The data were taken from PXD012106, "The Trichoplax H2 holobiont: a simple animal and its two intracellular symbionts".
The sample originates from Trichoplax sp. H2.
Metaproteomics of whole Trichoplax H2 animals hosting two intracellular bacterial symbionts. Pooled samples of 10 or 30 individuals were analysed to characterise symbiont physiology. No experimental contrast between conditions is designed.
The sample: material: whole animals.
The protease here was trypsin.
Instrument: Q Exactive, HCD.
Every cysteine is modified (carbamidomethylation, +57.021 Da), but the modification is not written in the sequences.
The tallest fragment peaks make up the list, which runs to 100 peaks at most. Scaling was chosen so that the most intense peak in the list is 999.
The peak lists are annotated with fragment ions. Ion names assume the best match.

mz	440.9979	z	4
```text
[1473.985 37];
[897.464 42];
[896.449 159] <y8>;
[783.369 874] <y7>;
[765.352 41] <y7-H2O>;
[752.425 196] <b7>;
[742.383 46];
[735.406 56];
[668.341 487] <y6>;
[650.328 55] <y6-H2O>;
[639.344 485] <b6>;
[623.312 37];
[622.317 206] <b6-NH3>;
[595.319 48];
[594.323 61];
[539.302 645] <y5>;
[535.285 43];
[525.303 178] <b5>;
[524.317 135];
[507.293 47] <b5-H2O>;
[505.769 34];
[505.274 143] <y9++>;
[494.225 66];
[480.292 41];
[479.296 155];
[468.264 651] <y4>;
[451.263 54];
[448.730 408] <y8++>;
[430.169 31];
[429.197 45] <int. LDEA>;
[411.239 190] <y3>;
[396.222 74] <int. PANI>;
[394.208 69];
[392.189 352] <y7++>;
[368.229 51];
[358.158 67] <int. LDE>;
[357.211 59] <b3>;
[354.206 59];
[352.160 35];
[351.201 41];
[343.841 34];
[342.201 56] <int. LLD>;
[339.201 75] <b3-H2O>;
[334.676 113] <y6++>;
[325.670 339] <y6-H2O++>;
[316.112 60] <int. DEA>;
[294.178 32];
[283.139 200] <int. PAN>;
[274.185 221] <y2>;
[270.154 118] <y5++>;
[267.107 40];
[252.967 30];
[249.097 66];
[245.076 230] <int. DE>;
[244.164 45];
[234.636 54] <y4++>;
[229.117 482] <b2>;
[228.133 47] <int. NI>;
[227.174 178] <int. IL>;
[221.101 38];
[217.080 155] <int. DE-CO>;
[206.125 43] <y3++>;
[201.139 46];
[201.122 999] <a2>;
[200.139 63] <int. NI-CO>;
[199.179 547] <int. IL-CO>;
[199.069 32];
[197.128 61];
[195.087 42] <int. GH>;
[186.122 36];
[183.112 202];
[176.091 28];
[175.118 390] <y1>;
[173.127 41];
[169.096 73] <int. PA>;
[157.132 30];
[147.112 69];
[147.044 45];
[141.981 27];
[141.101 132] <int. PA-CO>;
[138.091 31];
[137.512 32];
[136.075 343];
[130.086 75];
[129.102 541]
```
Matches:
1) DLKPANILLDEAGHVR - high, 99%
Elemental formula: C77H129N23O24 | Explained intensity: 76% | Protein match: G protein-coupled receptor kinase (TRIADDRAFT_59012, B3S4A3) | Protein positions: 314-329 | Stretches of unproven order: D1-L2, P4-A5